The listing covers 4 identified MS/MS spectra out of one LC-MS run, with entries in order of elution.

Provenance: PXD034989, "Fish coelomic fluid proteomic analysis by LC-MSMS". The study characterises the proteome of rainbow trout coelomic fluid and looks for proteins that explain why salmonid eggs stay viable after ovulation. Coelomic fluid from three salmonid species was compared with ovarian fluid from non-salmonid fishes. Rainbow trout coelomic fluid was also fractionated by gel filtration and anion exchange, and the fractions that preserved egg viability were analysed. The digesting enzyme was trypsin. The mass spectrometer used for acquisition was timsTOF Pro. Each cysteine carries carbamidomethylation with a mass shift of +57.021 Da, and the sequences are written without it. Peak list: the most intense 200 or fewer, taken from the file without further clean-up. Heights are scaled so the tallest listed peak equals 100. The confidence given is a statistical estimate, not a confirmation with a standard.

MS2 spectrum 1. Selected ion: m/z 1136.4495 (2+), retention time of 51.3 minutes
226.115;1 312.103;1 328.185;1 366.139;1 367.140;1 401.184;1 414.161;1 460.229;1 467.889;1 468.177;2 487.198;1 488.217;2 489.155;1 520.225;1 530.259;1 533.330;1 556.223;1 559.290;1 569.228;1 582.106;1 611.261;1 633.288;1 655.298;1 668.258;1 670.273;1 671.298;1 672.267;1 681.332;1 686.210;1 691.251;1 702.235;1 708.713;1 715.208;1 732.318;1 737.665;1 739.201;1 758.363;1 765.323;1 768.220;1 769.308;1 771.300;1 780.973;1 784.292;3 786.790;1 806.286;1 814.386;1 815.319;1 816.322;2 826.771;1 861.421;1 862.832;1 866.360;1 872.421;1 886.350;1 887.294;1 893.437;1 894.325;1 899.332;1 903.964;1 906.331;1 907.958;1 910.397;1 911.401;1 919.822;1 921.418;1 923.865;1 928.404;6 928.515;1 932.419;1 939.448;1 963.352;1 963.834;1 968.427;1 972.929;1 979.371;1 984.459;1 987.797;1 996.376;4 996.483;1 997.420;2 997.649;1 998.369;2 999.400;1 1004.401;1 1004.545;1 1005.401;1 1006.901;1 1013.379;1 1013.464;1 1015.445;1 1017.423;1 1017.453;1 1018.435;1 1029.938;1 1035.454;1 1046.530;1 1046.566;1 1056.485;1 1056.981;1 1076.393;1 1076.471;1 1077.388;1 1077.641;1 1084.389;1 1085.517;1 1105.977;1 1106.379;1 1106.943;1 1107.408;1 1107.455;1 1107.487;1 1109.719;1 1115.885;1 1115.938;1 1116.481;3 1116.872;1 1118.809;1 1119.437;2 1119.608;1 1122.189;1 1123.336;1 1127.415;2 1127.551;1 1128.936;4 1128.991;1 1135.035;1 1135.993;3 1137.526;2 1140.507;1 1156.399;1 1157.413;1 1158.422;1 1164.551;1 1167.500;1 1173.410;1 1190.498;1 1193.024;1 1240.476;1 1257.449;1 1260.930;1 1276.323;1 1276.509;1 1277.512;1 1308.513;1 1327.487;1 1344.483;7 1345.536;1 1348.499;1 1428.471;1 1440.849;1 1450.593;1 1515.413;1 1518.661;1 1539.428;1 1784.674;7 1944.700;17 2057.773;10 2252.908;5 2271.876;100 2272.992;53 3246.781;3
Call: DVICPDDISTCPDDTTCCK - very likely
Calculated monoisotopic mass: 2270.8800 Da
Backbone bonds with an ion: 11 of 18
Residues the ladder does not order: D1-V2, P5-D6, D14-K19
Annotation: {"328.185": "b3", "488.217": "b4", "784.292": "y6", "786.790": "y13++", "815.319": "b7", "899.332": "y7", "910.397": "b8-H2O", "911.401": "b8-H2O isotope", "928.404": "b8", "963.834": "y16-H2O++", "996.376": "y8", "997.420": "b9-H2O", "1015.445": "b9", "1116.481": "b10", "1156.399": "y9", "1257.449": "y10", "1276.509": "b11", "1277.512": "b11 isotope", "1344.483": "y11", "1784.674": "y15", "1944.700": "y16", "2057.773": "y17", "2271.876": "parent"}

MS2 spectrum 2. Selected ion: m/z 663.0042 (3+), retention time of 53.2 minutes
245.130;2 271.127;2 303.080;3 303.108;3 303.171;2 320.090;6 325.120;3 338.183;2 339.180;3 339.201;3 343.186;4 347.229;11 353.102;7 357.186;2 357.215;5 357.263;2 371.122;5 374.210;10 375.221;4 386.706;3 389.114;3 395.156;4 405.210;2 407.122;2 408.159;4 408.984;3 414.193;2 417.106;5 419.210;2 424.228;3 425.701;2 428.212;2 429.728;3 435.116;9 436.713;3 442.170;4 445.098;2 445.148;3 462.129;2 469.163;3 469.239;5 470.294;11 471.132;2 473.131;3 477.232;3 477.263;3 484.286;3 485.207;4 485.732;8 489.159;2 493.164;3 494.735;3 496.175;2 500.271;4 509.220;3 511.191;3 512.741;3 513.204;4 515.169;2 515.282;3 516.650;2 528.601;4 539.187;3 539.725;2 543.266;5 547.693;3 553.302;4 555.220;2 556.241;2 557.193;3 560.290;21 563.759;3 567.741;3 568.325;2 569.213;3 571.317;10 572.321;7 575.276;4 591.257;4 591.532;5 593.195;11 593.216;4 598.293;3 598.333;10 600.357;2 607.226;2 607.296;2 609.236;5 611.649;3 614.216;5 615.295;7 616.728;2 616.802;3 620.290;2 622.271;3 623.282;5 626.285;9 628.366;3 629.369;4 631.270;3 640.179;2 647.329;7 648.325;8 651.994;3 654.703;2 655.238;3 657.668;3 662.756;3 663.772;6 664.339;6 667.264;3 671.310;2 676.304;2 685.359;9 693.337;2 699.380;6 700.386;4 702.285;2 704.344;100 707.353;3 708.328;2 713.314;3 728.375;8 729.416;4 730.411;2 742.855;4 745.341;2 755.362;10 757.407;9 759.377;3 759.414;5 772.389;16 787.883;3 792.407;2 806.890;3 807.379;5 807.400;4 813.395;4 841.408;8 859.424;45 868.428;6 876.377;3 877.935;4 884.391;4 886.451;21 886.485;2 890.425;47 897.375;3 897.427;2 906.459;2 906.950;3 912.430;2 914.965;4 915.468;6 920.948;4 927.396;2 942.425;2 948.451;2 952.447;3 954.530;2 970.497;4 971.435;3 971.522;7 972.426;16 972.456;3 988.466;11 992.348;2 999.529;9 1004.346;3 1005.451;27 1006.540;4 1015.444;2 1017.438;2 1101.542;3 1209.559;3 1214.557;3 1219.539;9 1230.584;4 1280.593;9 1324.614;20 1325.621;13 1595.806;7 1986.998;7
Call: SALDKIEELESSNSHLSK - near certain
Calculated monoisotopic mass: 1985.9906 Da
Backbone bonds with an ion: 13 of 17
Residues the ladder does not order: S1-A2, L3-K5, L16-S17
Annotation: {"338.183": "internal-SHL", "343.186": "y6++", "347.229": "y3", "357.215": "internal-LDK", "470.294": "internal-LDKI", "484.286": "y4", "485.732": "y9-H2O++", "494.735": "y9++", "500.271": "b9++", "515.282": "b5", "553.302": "y5-H2O", "571.317": "y5", "572.321": "y5 isotope", "628.366": "b6", "671.310": "y12-H2O++", "685.359": "y6", "729.416": "a7", "755.362": "y7-NH3", "757.407": "b7", "772.389": "y7", "792.407": "y14-NH3++", "841.408": "y8-H2O", "859.424": "y8", "868.428": "b8-H2O", "886.451": "b8", "906.459": "y16-NH3++", "912.430": "b17-NH3++", "914.965": "y16++", "915.468": "y16++ isotope", "920.948": "b17++", "971.435": "y9-NH3", "988.466": "y9", "999.529": "b9", "1101.542": "y10", "1230.584": "y11", "1986.998": "parent"}

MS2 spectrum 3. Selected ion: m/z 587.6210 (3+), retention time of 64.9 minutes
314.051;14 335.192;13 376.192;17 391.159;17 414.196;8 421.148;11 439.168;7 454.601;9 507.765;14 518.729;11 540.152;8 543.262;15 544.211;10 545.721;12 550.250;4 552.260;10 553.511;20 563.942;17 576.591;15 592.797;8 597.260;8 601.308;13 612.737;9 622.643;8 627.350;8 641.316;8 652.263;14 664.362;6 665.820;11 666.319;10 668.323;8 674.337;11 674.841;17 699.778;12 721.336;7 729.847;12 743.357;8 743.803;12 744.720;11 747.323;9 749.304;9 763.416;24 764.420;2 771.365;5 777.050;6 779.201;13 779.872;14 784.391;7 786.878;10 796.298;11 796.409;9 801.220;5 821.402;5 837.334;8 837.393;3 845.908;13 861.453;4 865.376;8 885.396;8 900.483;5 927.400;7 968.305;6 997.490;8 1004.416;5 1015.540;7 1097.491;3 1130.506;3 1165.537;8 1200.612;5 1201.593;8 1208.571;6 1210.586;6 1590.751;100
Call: AVDQFWNHVSELTSK - near certain
Calculated monoisotopic mass: 1759.8529 Da
Backbone bonds with an ion: 9 of 14
Residues the ladder does not order: D3-Q4, S10-L12, T13-K15
Annotation: {"335.192": "y3", "391.159": "internal-DQF", "414.196": "b4", "507.765": "y9++", "543.262": "b5-H2O", "563.942": "y14+++", "664.362": "y6", "665.820": "y11-NH3++", "666.319": "y11-NH3++ isotope", "674.337": "y11++", "674.841": "y11++ isotope", "729.847": "y12-NH3++", "763.416": "y7", "764.420": "y7 isotope", "786.878": "y13-H2O++", "900.483": "y8", "997.490": "y9-NH3", "1200.612": "y10", "1590.751": "y13"}

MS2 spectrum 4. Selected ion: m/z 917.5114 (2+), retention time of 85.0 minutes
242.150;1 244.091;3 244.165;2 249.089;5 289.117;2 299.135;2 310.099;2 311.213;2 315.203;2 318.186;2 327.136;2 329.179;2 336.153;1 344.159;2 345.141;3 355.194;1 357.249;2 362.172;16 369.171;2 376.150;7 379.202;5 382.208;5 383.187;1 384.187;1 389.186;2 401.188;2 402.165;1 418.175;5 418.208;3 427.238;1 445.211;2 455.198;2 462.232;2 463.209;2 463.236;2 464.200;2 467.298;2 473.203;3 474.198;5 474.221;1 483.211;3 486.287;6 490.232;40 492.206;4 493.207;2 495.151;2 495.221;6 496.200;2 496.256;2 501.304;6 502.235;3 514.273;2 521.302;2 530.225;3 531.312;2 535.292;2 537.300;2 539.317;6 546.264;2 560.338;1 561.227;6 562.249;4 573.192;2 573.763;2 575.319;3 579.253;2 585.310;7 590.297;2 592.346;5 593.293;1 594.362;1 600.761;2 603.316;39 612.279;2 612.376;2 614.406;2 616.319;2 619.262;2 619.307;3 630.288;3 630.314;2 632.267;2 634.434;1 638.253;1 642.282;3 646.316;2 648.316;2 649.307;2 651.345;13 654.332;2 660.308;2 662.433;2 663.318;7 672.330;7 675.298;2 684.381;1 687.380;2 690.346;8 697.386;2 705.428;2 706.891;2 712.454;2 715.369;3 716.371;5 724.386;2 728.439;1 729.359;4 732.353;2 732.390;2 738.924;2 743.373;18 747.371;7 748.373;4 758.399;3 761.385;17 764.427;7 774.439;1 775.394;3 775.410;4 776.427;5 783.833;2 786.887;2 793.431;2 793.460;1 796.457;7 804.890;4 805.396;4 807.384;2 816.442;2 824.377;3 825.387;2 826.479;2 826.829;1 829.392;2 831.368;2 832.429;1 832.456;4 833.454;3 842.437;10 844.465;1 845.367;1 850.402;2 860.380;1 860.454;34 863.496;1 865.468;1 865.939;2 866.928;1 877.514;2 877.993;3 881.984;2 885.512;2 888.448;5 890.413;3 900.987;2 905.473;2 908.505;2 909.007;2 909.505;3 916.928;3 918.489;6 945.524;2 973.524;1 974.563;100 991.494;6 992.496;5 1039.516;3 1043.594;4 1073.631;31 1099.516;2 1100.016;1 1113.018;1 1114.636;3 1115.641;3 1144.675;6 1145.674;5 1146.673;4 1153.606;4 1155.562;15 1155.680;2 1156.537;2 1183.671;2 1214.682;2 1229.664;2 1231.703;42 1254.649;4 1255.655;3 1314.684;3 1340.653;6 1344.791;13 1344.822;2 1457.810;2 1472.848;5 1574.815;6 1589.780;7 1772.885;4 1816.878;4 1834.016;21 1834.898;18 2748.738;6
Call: TM(ox)LQISAVPLINNYIK - very likely; TM(ox)LQLSAVPLINNYIK - long shot
Calculated monoisotopic mass: 1833.0070 Da
Backbone bonds with an ion: 12 of 15
Residues the ladder does not order: T1-M2, N13-Y14, I15-K16
Annotation for the leading candidate: {"242.150": "internal-LQ", "249.089": "b2", "329.179": "internal-QIS", "344.159": "b3-H2O", "355.194": "internal-SAVP", "362.172": "b3", "389.186": "internal-M(ox)LQ", "473.203": "b4-NH3", "490.232": "b4", "537.300": "y4", "539.317": "b5-CH4SO", "575.319": "a5", "585.310": "b5-H2O", "603.316": "b5", "651.345": "y5", "672.330": "b6-H2O", "690.346": "b6", "697.386": "b7-CH4SO", "743.373": "b7-H2O", "761.385": "b7", "764.427": "y6", "793.460": "y14++", "796.457": "b8-CH4SO", "832.456": "a8", "833.454": "a8 isotope", "842.437": "b8-H2O", "860.454": "b8", "877.514": "y7", "885.512": "parent-CH4SO++", "908.505": "parent-H2O++", "909.007": "parent-H2O++ isotope", "909.505": "parent-H2O++ 2nd isotope", "974.563": "y8", "1073.631": "y9", "1144.675": "y10", "1145.674": "y10 isotope", "1146.673": "y10 2nd isotope", "1155.680": "a11", "1183.671": "b11", "1214.682": "y11-NH3", "1231.703": "y11", "1344.791": "y12", "1472.848": "y13", "1574.815": "b14", "1834.016": "parent"}